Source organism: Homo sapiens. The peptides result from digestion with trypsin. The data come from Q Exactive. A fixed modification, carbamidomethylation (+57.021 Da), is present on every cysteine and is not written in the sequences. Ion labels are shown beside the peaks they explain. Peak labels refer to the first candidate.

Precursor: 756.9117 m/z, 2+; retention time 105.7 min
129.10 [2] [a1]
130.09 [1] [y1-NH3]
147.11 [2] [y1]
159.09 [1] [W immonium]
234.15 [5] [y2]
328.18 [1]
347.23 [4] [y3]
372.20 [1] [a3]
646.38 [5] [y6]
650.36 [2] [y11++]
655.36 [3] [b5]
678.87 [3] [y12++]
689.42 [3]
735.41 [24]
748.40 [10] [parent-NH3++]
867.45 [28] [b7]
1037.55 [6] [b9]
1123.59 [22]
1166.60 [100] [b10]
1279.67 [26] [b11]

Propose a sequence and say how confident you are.
(+43.01)-LGWVRPDLGELSK [fairly high]

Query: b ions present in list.
b5, b7, b9, b10 and b11.